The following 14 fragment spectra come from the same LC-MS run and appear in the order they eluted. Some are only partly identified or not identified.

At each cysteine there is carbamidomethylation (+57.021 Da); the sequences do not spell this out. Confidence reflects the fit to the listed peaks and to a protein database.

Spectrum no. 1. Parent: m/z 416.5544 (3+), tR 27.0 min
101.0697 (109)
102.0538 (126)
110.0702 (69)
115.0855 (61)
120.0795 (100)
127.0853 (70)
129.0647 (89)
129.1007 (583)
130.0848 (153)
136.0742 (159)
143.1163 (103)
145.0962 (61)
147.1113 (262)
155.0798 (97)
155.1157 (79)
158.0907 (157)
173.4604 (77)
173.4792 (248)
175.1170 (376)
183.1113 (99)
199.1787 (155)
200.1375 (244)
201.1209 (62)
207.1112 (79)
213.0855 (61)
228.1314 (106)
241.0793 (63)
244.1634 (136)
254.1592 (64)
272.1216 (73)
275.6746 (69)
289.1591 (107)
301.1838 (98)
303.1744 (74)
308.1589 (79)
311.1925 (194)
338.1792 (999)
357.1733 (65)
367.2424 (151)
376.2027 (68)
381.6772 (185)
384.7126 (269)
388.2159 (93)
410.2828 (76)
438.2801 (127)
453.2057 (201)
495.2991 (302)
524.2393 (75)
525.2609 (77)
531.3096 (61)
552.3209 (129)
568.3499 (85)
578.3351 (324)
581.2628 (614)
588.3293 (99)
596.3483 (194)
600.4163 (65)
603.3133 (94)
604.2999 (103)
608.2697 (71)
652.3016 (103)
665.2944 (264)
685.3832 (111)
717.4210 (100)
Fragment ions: 175.1170 [y1] | 338.1792 [y2] | 453.2057 [y3] | 524.2393 [y4] | 581.2628 [y5] | 652.3016 [y6] | 254.1592 [b2] | 367.2424 [b3] | 438.2801 [b4] | 495.2991 [b5] | 596.3483 [b6] | 158.0907 [y1-17] | 578.3351 [b6-18] | 410.2828 [a4] | 568.3499 [a6] | 136.0742 [Imm-Y]
Leading candidate: RPIAGTAGADYR [firm]
Matched intensity: 41%
Bond coverage: 10 of 11
Precursor neutral mass: 1246.641 Da
Order not fixed by the main ion series: R1-P2

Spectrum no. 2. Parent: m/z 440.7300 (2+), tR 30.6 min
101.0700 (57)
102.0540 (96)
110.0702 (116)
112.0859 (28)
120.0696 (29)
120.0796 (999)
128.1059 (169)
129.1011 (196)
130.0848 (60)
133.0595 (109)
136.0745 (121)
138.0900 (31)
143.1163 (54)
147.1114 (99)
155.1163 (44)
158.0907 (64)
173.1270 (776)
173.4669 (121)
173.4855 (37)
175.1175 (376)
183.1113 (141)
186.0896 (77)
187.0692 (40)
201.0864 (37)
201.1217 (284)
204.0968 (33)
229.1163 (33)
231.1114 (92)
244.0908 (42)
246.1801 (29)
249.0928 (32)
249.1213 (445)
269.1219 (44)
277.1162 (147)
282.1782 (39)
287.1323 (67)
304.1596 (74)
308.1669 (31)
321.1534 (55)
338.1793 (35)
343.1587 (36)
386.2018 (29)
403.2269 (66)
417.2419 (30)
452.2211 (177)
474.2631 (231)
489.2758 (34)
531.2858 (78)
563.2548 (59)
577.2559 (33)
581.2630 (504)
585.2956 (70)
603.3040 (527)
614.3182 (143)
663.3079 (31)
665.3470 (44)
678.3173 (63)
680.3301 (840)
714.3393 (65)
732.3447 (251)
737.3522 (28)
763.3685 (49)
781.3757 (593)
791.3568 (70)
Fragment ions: 175.1175 [y1] | 338.1793 [y2] | 452.2211 [y3] | 581.2630 [y4] | 680.3301 [y5] | 781.3757 [y6] | 201.1217 [b2] | 158.0907 [y1-17] | 321.1534 [y2-17] | 563.2548 [y4-18] | 663.3079 [y5-17] | 763.3685 [y6-18] | 183.1113 [b2-18] | 282.1782 [b3-18] | 173.1270 [a2] | 229.1163 [internal VE] | 244.0908 [internal EN] | 343.1587 [internal VEN] | 102.0540 [Imm-E] | 112.0859 [Imm-R-17] | 136.0745 [Imm-Y]
Leading candidate: VTVENYR [firm]
Matched intensity: 47%
Bond coverage: 6 of 6
Precursor neutral mass: 879.445 Da
Order not fixed by the main ion series: none

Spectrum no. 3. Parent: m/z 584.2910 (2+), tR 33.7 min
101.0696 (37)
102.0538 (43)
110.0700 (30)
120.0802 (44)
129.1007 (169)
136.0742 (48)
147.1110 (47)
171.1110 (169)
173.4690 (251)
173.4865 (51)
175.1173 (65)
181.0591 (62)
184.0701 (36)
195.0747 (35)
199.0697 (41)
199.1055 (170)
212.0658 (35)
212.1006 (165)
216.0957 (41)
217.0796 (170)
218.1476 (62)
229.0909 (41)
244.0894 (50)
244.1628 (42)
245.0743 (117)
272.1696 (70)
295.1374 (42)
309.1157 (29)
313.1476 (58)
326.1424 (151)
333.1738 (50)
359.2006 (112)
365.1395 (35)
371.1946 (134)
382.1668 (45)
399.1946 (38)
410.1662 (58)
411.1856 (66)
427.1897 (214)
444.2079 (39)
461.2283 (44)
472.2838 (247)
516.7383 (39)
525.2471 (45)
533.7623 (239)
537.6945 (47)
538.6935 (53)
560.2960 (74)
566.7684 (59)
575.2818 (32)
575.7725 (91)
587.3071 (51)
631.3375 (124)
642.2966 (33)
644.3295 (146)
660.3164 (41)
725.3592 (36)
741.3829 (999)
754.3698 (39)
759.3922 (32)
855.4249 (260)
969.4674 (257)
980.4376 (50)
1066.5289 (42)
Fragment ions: 175.1173 [y1] | 272.1696 [y2] | 359.2006 [y3] | 472.2838 [y4] | 587.3071 [y5] | 644.3295 [y6] | 741.3829 [y7] | 371.1946 [y7^2+] | 855.4249 [y8] | 969.4674 [y9] | 533.7623 [y10^2+] | 199.1055 [b2] | 313.1476 [b3] | 427.1897 [b4] | 525.2471 [y10-17^2+] | 295.1374 [b3-18] | 410.1662 [b4-17] | 171.1110 [a2] | 399.1946 [a4] | 575.2818 [parent-18^2+] | 575.7725 [parent-17^2+] | 212.1006 [internal PN] | 229.0909 [internal NN] | 326.1424 [internal PNN]
Leading candidate: TPNNPGDISPR [firm]
Matched intensity: 62%
Bond coverage: 10 of 10
Precursor neutral mass: 1166.567 Da
Order not fixed by the main ion series: none
Probable co-eluting peptide: DESTKVDESQAVQDAK/3 at m/z 583.94, with 147.1110 [y1] | 218.1476 [y2] | 245.0743 [b2] | 333.1738 [y3] | 461.2283 [y4] | 560.2960 [y5] | 631.3375 [y6] | 660.3164 [b6] | 759.3922 [y7]

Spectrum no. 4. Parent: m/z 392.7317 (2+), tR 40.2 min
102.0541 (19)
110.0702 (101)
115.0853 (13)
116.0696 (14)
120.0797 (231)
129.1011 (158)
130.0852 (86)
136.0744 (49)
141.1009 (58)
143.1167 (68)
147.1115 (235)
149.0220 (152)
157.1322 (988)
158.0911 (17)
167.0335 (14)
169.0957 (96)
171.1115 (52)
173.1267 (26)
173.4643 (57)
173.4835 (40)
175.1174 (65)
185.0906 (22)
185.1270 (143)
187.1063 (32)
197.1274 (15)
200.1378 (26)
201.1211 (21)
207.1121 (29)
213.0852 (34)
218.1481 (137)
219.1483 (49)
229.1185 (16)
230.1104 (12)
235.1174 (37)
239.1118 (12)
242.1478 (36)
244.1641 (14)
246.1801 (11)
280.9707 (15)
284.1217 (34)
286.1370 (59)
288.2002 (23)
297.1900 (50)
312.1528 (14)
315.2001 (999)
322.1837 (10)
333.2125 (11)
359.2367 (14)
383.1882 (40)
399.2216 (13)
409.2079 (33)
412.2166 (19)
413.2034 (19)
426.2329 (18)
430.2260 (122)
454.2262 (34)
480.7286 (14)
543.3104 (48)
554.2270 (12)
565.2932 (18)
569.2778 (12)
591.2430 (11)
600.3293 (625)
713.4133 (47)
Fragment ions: 147.1115 [y1] | 218.1481 [y2] | 315.2001 [y3] | 430.2260 [y4] | 543.3104 [y5] | 600.3293 [y6] | 713.4133 [y7] | 185.1270 [b2] | 242.1478 [b3] | 129.1011 [y1-18] | 130.0852 [y1-17] | 200.1378 [y2-18] | 201.1211 [y2-17] | 297.1900 [y3-18] | 412.2166 [y4-18] | 413.2034 [y4-17] | 157.1322 [a2] | 141.1009 [internal PA-28] | 143.1167 [internal LG-28] | 169.0957 [internal PA] | 171.1115 [internal LG] | 185.0906 [internal DP-28] | 213.0852 [internal DP] | 229.1185 [internal LD] | 284.1217 [internal DPA] | 286.1370 [internal GLD] | 383.1882 [internal GLDP] | 399.2216 [internal LGLD]
Leading candidate: ALGLDPAK [firm]
Matched intensity: 77%
Bond coverage: 7 of 7
Precursor neutral mass: 783.449 Da
Order not fixed by the main ion series: none

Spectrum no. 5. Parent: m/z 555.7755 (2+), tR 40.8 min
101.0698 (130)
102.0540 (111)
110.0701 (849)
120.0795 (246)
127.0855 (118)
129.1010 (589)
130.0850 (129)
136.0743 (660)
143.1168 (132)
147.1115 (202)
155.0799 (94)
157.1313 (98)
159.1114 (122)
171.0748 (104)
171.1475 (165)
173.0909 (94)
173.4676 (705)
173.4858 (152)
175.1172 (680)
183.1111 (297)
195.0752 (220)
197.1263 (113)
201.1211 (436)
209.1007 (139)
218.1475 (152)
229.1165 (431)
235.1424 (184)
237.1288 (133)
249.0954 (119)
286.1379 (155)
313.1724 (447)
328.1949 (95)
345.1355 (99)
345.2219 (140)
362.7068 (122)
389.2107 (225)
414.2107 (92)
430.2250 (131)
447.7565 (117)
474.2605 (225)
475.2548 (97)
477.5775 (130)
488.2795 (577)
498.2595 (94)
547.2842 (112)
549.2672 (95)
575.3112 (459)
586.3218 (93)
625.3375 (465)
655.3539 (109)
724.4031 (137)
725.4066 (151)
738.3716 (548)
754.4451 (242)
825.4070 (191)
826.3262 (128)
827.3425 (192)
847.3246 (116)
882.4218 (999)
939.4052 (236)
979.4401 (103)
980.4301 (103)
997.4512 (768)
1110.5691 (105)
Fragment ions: 175.1172 [y1] | 345.2219 [y3] | 474.2605 [y4] | 575.3112 [y5] | 738.3716 [y6] | 825.4070 [y7] | 882.4218 [y8] | 997.4512 [y9] | 229.1165 [b2] | 286.1379 [b3] | 328.1949 [y3-17] | 979.4401 [y9-18] | 980.4301 [y9-17] | 201.1211 [a2] | 102.0540 [Imm-E] | 136.0743 [Imm-Y]
Leading candidate: LDGSYTEAVR [firm]
Matched intensity: 39%
Bond coverage: 8 of 9
Precursor neutral mass: 1109.536 Da
Order not fixed by the main ion series: A8-V9

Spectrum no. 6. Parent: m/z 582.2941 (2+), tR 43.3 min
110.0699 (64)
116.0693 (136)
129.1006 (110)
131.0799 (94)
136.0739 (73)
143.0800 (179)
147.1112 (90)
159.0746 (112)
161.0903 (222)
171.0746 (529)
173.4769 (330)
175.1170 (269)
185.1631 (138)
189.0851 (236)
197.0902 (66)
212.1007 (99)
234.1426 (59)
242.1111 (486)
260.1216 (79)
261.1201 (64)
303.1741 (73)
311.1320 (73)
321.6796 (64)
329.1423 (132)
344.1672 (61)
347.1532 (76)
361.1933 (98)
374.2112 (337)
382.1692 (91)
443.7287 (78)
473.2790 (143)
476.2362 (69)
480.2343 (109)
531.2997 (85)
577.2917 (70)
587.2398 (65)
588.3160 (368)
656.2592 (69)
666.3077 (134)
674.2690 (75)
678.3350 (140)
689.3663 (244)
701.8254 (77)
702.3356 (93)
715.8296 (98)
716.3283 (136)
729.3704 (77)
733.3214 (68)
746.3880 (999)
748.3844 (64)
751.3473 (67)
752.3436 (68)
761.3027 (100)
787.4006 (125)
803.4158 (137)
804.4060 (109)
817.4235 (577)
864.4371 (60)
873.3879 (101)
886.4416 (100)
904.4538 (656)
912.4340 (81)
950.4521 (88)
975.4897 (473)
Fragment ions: 175.1170 [y1] | 361.1933 [y2] | 531.2997 [y4] | 588.3160 [y5] | 689.3663 [y6] | 746.3880 [y7] | 817.4235 [y8] | 904.4538 [y9] | 975.4897 [y10] | 189.0851 [b2] | 260.1216 [b3] | 347.1532 [b4] | 344.1672 [y2-17] | 886.4416 [y9-18] | 443.7287 [y9-18^2+] | 171.0746 [b2-18] | 242.1111 [b3-18] | 329.1423 [b4-18] | 161.0903 [a2] | 131.0799 [internal AS-28] | 159.0746 [internal AS]
Leading candidate: STASAGTGGIWR [firm]
Matched intensity: 57%
Bond coverage: 9 of 11
Precursor neutral mass: 1162.574 Da
Order not fixed by the main ion series: S1-T2, G9-I10

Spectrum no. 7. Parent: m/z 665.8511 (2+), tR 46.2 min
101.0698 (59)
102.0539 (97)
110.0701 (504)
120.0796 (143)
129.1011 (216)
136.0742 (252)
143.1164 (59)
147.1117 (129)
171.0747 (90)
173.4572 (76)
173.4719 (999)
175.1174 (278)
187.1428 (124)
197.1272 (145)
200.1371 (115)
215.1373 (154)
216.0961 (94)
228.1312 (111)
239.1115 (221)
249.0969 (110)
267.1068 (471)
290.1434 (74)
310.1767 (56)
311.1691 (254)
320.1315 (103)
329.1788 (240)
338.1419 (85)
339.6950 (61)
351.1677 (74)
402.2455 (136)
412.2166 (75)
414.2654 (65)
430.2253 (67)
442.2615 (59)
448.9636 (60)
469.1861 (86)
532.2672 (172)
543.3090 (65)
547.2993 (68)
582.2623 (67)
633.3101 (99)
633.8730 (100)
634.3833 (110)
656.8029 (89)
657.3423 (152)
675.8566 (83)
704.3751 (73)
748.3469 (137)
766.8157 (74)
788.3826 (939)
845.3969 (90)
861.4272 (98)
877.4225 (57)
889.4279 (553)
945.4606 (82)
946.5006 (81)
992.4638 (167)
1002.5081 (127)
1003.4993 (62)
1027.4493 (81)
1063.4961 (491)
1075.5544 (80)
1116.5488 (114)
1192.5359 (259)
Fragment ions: 175.1174 [y1] | 402.2455 [y4] | 788.3826 [y8] | 889.4279 [y9] | 1002.5081 [y10] | 1116.5488 [y11] | 215.1373 [b2] | 329.1788 [b3] | 442.2615 [b4] | 543.3090 [b5] | 197.1272 [b2-18] | 311.1691 [b3-18] | 187.1428 [a2] | 414.2654 [a4] | 228.1312 [internal GGL] | 430.2253 [internal TNIT]
Leading candidate: ITNITPSSDGGLR [firm]
Matched intensity: 33%
Bond coverage: 6 of 12
Precursor neutral mass: 1329.688 Da
Order not fixed by the main ion series: I1-T2, P6-D9, G10-L12
Probable co-eluting peptide: HEAMITDLEDR/2 at m/z 665.31, with 267.1068 [b2] | 290.1434 [y2] | 338.1419 [b3] | 532.2672 [y4] | 582.2623 [b5] | 861.4272 [y7] | 992.4638 [y8] | 1063.4961 [y9] | 1192.5359 [y10]

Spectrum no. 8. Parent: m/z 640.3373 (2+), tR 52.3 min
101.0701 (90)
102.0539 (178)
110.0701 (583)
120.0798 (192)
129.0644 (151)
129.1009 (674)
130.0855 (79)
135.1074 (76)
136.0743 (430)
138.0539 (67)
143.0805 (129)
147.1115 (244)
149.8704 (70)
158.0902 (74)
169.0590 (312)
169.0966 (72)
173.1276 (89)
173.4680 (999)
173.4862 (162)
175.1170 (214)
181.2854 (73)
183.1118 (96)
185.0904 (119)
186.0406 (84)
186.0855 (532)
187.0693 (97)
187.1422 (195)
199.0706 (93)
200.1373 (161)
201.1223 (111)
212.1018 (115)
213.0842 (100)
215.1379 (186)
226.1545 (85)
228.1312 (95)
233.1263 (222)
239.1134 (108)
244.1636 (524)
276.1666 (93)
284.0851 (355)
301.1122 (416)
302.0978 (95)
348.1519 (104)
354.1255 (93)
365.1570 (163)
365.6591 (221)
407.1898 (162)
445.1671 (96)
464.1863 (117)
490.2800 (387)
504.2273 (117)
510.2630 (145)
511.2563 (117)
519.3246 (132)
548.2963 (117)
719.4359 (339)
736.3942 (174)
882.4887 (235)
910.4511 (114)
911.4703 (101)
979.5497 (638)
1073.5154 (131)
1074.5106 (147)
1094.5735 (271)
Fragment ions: 147.1115 [y1] | 244.1636 [y2] | 519.3246 [y4] | 719.4359 [y6] | 979.5497 [y8] | 490.2800 [y8^2+] | 1094.5735 [y9] | 186.0855 [b2] | 301.1122 [b3] | 129.1009 [y1-18] | 130.0855 [y1-17] | 226.1545 [y2-18] | 169.0590 [b2-17] | 284.0851 [b3-17] | 158.0902 [a2] | 348.1519 [internal PYS] | 736.3942 [internal PYSIFK] | 101.0701 [Imm-Q] | 120.0798 [Imm-F] | 136.0743 [Imm-Y]
Leading candidate: GQDPYSIFKPK [firm]
Matched intensity: 47%
Bond coverage: 6 of 10
Precursor neutral mass: 1278.660 Da
Order not fixed by the main ion series: G1-Q2, P4-Y5, S6-I7, F8-K9

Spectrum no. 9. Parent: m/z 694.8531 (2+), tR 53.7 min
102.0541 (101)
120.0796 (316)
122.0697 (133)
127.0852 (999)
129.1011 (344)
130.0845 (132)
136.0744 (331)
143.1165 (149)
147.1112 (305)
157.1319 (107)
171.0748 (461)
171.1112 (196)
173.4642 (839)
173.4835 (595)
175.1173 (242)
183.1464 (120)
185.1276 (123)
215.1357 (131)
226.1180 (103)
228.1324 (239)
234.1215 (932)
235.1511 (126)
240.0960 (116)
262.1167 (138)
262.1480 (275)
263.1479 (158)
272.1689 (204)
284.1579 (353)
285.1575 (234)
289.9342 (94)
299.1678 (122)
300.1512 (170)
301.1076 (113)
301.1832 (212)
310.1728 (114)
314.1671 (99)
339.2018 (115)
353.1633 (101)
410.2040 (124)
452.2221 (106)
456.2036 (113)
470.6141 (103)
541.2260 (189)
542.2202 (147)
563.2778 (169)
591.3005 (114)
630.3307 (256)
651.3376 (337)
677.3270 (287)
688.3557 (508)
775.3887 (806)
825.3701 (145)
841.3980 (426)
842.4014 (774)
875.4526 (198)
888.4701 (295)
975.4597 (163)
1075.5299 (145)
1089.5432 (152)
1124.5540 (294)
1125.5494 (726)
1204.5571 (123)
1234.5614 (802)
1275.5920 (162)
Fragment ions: 175.1173 [y1] | 262.1480 [y2] | 591.3005 [y5] | 688.3557 [y6] | 775.3887 [y7] | 888.4701 [y8] | 1089.5432 [y10] | 171.1112 [b2] | 300.1512 [b3] | 143.1165 [a2] | 102.0541 [Imm-E]
Leading candidate: LGENSLSPTLDSR [firm]
Matched intensity: 17%
Bond coverage: 8 of 12
Precursor neutral mass: 1387.692 Da
Order not fixed by the main ion series: L1-G2, N4-S5, T9-D11

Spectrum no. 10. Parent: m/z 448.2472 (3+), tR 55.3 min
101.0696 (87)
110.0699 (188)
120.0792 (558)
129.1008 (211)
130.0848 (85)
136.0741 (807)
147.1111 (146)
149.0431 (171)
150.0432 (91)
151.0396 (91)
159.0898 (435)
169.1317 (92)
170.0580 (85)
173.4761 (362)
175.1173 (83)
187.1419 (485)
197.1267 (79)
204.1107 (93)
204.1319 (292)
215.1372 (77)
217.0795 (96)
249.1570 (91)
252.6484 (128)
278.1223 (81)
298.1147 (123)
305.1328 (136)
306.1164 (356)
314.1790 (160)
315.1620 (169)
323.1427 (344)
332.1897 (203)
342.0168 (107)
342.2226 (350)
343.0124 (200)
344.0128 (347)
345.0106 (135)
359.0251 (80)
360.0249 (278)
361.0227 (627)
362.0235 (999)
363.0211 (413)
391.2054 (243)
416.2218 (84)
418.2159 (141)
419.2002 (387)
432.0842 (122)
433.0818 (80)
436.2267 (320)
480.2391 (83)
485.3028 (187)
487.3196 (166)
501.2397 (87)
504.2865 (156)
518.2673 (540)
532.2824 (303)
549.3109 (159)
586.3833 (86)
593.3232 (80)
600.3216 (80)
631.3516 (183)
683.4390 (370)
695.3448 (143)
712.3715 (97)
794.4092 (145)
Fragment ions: 147.1111 [y1] | 204.1319 [y2] | 332.1897 [y3] | 518.2673 [y4] | 631.3516 [y5] | 794.4092 [y6] | 323.1427 [b3] | 436.2267 [b4] | 549.3109 [b5] | 712.3715 [b6] | 129.1008 [y1-18] | 130.0848 [y1-17] | 314.1790 [y3-18] | 315.1620 [y3-17] | 501.2397 [y4-17] | 305.1328 [b3-18] | 306.1164 [b3-17] | 418.2159 [b4-18] | 419.2002 [b4-17] | 532.2824 [b5-17] | 695.3448 [b6-17] | 101.0696 [a1] | 110.0699 [Imm-H] | 136.0741 [Imm-Y] | 159.0898 [Imm-W]
Leading candidate: QGHIIYIWQGK [firm]
Matched intensity: 43%
Bond coverage: 8 of 10
Precursor neutral mass: 1341.720 Da
Order not fixed by the main ion series: Q1-H3

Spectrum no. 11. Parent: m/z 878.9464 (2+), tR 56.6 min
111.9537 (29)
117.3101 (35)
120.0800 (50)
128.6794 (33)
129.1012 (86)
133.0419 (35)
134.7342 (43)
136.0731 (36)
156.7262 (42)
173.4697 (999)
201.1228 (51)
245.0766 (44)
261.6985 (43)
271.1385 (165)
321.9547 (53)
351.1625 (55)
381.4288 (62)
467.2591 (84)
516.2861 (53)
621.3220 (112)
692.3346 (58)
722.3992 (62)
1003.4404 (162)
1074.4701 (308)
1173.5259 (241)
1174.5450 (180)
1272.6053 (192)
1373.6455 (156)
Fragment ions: 516.2861 [y4] | 1003.4404 [y8] | 1074.4701 [y9] | 1173.5259 [y10] | 1272.6053 [y11] | 1373.6455 [y12] | 271.1385 [b3] | 467.2591 [b5-18] | 129.1012 [a2]
Leading candidate: VGNLTVVAEDQDNLNR [good]
Matched intensity: 42%
Bond coverage: 7 of 15
Precursor neutral mass: 1755.878 Da
Order not fixed by the main ion series: V1-N3, E9-D12, N13-R16

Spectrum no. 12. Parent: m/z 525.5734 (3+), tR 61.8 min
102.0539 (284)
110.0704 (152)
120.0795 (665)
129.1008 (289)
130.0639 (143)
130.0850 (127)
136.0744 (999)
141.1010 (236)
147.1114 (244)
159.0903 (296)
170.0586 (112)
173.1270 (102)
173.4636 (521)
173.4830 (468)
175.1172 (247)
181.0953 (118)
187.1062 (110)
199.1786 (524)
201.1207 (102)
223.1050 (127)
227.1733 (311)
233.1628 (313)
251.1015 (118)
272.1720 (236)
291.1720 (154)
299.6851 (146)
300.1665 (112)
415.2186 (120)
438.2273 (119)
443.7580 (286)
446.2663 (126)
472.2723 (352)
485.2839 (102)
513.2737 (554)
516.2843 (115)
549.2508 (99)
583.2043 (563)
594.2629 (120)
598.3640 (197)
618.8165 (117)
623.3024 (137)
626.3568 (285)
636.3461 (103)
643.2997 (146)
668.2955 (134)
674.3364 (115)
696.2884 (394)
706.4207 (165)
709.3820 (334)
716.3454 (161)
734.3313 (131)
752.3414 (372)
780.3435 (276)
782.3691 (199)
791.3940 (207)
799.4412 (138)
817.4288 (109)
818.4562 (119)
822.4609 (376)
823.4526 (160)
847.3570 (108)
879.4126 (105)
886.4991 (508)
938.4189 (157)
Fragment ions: 147.1114 [y1] | 594.2629 [y4] | 780.3435 [y5] | 879.4126 [y6] | 583.2043 [b6] | 696.2884 [b7] | 129.1008 [y1-18] | 130.0850 [y1-17] | 716.3454 [y5-64] | 668.2955 [a7] | 110.0704 [Imm-H] | 159.0903 [Imm-W]
Leading candidate: HGTDDGIVWM[+15.9949]NWK [good]
Matched intensity: 19%
Bond coverage: 5 of 12
Precursor neutral mass: 1573.698 Da
Order not fixed by the main ion series: H1-G6, M10-W12

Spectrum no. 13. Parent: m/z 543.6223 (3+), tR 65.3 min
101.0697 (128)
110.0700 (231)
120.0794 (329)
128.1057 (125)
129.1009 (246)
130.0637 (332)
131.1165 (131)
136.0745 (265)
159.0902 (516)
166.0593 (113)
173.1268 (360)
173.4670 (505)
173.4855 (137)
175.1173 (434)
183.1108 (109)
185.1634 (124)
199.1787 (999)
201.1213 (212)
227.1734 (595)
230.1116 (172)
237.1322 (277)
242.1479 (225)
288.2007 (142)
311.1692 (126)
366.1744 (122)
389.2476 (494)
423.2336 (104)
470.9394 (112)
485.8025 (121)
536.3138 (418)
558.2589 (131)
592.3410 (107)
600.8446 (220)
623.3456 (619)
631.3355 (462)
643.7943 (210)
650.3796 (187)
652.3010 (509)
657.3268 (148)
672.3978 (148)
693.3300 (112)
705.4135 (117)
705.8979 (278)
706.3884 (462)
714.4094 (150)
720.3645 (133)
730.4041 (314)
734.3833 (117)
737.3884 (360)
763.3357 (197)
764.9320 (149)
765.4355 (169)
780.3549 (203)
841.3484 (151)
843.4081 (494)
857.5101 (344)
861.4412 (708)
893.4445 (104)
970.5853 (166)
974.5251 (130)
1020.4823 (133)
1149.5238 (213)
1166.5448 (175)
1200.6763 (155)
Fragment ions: 175.1173 [y1] | 288.2007 [y2] | 389.2476 [y3] | 536.3138 [y4] | 623.3456 [y5] | 737.3884 [y6] | 1166.5448 [y9] | 652.3010 [y10^2+] | 227.1734 [b2] | 592.3410 [b5] | 706.3884 [b6] | 720.3645 [y6-17] | 1020.4823 [y8-17] | 1149.5238 [y9-17] | 643.7943 [y10-17^2+] | 693.3300 [y11-17^2+] | 199.1787 [a2] | 237.1322 [internal VH] | 366.1744 [internal VHE] | 110.0700 [Imm-H] | 120.0794 [Imm-F] | 159.0902 [Imm-W]
Leading candidate: IIVHENWNSFTIR [firm]
Matched intensity: 46%
Bond coverage: 11 of 12
Precursor neutral mass: 1627.845 Da
Order not fixed by the main ion series: none

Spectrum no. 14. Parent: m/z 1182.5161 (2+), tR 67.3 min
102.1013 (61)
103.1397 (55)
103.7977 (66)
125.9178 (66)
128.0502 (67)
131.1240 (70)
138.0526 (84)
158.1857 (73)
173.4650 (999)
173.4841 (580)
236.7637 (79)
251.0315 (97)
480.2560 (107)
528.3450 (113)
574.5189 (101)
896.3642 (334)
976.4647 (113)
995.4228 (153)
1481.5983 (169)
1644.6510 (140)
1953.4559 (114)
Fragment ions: 480.2560 [y4] | 896.3642 [y8] | 1481.5983 [y13] | 1644.6510 [y14] | 995.4228 [b8-17]
Leading candidate: LVDTYQYEDNQVGDEDAFSR [tentative]
Precursor neutral mass: 2363.018 Da

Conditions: The sample was prepared from Labeo rohita. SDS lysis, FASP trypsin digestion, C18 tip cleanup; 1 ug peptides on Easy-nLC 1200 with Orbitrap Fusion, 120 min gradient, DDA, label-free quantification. Experimental condition: material: intestine tissue; treatment: vehicle (PBS injection); time: 48 hours post infection. enzyme=trypsin. Tandem mass spectra were obtained on Orbitrap Fusion by means of HCD fragmentation.